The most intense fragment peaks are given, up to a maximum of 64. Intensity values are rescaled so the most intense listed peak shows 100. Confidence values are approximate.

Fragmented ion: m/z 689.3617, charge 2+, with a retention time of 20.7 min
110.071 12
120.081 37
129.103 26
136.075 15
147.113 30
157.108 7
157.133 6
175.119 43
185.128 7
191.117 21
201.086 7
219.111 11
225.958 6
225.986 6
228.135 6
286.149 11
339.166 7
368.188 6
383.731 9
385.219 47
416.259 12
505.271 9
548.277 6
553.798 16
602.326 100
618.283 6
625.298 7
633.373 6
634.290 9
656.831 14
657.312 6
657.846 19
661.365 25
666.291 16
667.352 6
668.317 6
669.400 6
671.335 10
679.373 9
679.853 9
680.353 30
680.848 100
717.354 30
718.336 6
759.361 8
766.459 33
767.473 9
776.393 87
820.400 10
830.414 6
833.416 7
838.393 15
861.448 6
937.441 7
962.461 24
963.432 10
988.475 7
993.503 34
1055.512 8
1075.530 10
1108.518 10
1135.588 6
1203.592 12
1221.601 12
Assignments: y1 at 175.119, y3 at 416.259, y5 at 602.326, y6 at 717.354, y8 at 993.503, y9 at 1108.518, y10 at 1221.601, b3 at 385.219, b4 at 548.277, b5 at 661.365, b6 at 776.393, b7 at 833.416, b8 at 962.461, b9 at 1075.530, b10 at 1203.592, y1-18 at 157.108, y2-17 at 286.149, b3-17 at 368.188, b6-17 at 759.361, a5 at 633.373, parent-18^2+ at 680.353, parent-17^2+ at 680.848, Imm-Y at 136.075
First choice: RLDYIN(deam)GEIQR
Chance of being right: 99%
Chemical formula: C59H96N18O20
Calculated monoisotopic mass: 1376.7048 Da
Precursor mass error: +2.9 ppm
Share of listed intensity explained: 58%
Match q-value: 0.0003
Residues whose order the peaks leave open: none

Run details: The sample derives from Scophthalmus maximus. Conditions of this sample: material: liver lipid droplets; time: 48 hours post-injection; treatment: PBS injection (control). Peptides were generated by digestion with trypsin. The instrument was Q Exactive HF, and the fragmentation method was HCD.